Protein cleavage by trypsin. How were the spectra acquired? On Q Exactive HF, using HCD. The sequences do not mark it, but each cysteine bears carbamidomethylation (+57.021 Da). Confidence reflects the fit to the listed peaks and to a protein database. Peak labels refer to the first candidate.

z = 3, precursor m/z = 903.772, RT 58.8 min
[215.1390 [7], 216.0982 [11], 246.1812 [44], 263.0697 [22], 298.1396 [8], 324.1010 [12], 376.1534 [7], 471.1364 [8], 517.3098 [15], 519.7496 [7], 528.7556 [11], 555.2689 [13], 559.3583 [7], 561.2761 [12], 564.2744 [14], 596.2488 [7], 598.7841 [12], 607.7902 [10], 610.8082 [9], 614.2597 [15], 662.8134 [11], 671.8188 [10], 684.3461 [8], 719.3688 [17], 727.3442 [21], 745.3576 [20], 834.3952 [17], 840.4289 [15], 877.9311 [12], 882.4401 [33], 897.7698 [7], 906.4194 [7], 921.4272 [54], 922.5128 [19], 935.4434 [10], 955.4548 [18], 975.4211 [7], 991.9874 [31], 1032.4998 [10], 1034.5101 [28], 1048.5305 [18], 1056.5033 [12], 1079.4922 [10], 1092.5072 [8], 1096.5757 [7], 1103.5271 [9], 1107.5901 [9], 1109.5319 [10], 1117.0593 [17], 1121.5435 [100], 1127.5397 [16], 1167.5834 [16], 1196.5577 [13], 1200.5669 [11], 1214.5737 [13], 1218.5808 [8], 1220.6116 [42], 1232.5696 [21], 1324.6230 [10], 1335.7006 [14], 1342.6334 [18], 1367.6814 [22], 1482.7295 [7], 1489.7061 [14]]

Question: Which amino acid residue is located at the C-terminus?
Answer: K (lysine).

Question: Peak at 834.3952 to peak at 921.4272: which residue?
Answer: Here the gap is 87.0320, a match for serine (S) with its residue mass of 87.0320.

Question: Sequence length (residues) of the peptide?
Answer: Residue count: 24.

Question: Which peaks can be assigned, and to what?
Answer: 246.1812: y2 | 517.3098: y4 | 719.3688: y6 | 834.3952: y7 | 921.4272: y8 | 1034.5101: y9 | 1121.5435: y10 | 561.2761: y10(2+) | 1220.6116: y11 | 610.8082: y11(2+) | 1367.6814: y12 | 684.3461: y12(2+) | 877.9311: y16(2+) | 935.4434: y17(2+) | 991.9874: y18(2+) | 1048.5305: y19(2+) | 1117.0593: y20(2+) | 1167.5834: y21(2+) | 263.0697: b2 | 376.1534: b3 | 614.2597: b5 | 727.3442: b6 | 840.4289: b7 | 955.4548: b8 | 1056.5033: b9 | 528.7556: b9(2+) | 1127.5397: b10 | 564.2744: b10(2+) | 1214.5737: b11 | 607.7902: b11(2+) | 1342.6334: b12 | 671.8188: b12(2+) | 1489.7061: b13 | 745.3576: b13(2+) | 1232.5696: b22(2+) | 1103.5271: y10-H2O | 596.2488: b5-H2O | 519.7496: b9-H2O(2+) | 1109.5319: b10-H2O | 555.2689: b10-H2O(2+) | 1196.5577: b11-H2O | 598.7841: b11-H2O(2+) | 1324.6230: b12-H2O | 662.8134: b12-H2O(2+) | 882.4401: parent-CH4SO(3+) | 897.7698: parent-H2O(3+) | 215.1390: IT internal | 216.0982: SQ internal

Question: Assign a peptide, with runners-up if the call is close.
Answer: DM(+15.99)ITHILDTASQFVSLSDSDRDVK, 99%